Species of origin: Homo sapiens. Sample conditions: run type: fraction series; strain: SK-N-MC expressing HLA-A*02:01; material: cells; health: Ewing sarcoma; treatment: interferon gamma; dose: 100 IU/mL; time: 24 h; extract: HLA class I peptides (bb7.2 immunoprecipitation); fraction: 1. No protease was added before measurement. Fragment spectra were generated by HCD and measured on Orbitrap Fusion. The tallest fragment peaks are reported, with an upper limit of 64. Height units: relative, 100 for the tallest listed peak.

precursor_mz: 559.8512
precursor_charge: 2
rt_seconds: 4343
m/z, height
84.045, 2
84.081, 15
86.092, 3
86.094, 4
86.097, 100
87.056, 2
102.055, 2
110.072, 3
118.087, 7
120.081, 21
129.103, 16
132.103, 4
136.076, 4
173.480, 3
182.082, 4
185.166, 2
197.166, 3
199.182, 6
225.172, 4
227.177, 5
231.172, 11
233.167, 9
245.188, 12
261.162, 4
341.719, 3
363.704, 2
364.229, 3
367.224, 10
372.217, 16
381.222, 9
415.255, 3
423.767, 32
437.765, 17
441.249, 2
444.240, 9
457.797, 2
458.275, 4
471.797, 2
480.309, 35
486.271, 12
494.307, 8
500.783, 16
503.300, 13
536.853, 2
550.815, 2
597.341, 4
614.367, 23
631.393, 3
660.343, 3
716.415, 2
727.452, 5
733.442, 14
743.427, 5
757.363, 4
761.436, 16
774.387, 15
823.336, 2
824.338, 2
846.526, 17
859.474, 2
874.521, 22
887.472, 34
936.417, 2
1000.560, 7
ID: RLSEKFILL
Chance of being right: 0.99
Modified residues: none
Molecular formula: C53H91N13O13
Theoretical neutral mass: 1117.6859 Da
Matched intensity: 54%
Backbone bonds with an ion: 5 of 8
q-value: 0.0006
Source protein: Mannosyl-oligosaccharide 1,2-alpha-mannosidase IB (MAN1A2, O60476)
Organism: Homo sapiens
Residues the ladder does not order: R1-E4
Explained peaks: 86.097 immonium L/I | 614.367 b5 | 874.521 b7 | 120.081 immonium F | 437.765 b7++ | 846.526 a7 | 372.217 b6-H2O++ | 761.436 b6 | 84.081 immonium K-NH3 | 733.442 a6 | 486.271 b4 | 245.188 y2 | 381.222 b6++ | 233.167 FI-CO internal | 494.307 b8++ | 227.177 y2-H2O | 743.427 b6-H2O | 261.162 FI internal | 597.341 b5-NH3 | 132.103 y1 | 458.275 a4 | 84.045 immonium E-H2O | 102.055 immonium E